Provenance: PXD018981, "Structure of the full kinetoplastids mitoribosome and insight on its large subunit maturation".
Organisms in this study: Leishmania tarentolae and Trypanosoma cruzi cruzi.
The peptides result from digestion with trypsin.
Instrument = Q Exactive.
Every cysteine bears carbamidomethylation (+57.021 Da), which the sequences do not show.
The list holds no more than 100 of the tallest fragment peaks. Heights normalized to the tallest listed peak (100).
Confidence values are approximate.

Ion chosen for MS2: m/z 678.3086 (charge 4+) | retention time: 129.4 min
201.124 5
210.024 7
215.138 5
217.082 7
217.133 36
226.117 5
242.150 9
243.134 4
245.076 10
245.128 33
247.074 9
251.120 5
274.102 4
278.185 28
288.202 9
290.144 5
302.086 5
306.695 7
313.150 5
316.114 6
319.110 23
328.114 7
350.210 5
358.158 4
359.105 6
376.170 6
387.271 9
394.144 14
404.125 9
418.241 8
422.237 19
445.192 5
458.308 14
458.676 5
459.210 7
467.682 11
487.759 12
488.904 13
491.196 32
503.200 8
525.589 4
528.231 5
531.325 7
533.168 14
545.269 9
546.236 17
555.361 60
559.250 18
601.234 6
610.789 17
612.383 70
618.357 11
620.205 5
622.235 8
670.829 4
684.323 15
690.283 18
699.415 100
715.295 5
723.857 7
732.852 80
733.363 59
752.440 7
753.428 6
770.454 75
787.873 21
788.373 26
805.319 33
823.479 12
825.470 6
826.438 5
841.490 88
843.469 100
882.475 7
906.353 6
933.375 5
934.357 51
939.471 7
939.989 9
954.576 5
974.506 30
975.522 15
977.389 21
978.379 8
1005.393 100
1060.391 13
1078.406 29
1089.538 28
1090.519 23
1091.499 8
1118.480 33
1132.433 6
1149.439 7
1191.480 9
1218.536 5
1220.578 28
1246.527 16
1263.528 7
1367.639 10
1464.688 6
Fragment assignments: 201.124 internal SL | 217.082 internal SE | 217.133 internal PF-CO | 226.117 internal QP | 242.150 internal LQ | 245.076 internal ED | 245.128 internal PF | 247.074 internal DM | 290.144 y(2) | 313.150 internal PQS | 316.114 internal DEA | 376.170 internal PFM | 394.144 internal FMD | 418.241 y(3) | 422.237 y(7)++ | 458.676 b(8)-H2O++ | 467.682 b(8)++ | 487.759 y(8)++ | 488.904 y(12)+++ | 491.196 internal PFMD | 503.200 b(9)++ | 531.325 y(4) | 545.269 y(9)++ | 559.250 b(5) | 610.789 y(10)++ | 618.357 y(5) | 622.235 internal PFMDM | 684.323 y(11)++ | 690.283 b(6) | 723.857 y(12)-H2O++ | 732.852 y(12)++ | 787.873 y(13)-H2O++ | 788.373 y(13)-NH3++ | 805.319 b(7) | 826.438 y(7)-NH3 | 843.469 y(7) | 934.357 b(8) | 974.506 y(8) | 1005.393 b(9) | 1089.538 y(9) | 1118.480 b(10) | 1218.536 a(11) | 1220.578 y(10) | 1246.527 b(11) | 1367.639 y(11) | 1464.688 y(12)
Peptide: ARSEDMDEALQPFMDMPQSLKDR, 0.90
Modified residues: none
Formula: C112H180N32O40S3
Error: -5.3 ppm
Matched intensity: 51%
Bond coverage: 16 of 22
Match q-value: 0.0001
Protein's organism: Trypanosoma cruzi